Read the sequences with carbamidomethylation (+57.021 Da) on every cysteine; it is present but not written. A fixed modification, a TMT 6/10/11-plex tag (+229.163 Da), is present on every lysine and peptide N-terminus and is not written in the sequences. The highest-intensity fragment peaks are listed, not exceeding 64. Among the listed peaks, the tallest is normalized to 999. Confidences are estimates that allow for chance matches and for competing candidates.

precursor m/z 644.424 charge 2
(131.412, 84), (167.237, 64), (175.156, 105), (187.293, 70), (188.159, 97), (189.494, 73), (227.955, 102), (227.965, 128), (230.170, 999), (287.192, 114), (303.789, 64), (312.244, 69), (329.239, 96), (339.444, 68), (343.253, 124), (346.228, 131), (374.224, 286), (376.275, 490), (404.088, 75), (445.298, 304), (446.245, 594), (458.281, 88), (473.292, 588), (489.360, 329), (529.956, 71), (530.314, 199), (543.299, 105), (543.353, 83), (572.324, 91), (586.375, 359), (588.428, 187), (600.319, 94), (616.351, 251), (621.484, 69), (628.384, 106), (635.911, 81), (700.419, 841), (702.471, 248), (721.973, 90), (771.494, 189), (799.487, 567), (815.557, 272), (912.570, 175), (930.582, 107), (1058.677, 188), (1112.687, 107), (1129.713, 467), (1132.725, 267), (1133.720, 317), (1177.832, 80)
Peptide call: GSVINVLK 99%
Modifications: only the fixed ones
Theoretical neutral mass: 1286.8328 Da
Explained intensity: 57%
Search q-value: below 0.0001
Fragment annotation:
230.170  whole tag
287.192  b1
346.228  a2
374.224  b2
376.275  y1
445.298  a3
473.292  b3
489.360  y2
586.375  b4
588.428  y3
635.911  prec-NH3^2
700.419  b5
702.471  y4
771.494  a6
799.487  b6
815.557  y5
912.570  b7

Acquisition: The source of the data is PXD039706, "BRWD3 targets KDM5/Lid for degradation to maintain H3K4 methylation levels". Source organism: Drosophila melanogaster. Sample details: material: embryos; time: 18-24 h after egg laying; extract: anti-HA immunoprecipitation; mixed conditions: BRWD3-HA IP and Oregon-R control IP, 3 replicates each. Proteins were proteolysed with trypsin. Fragmentation by HCD; spectra measured on Orbitrap Fusion.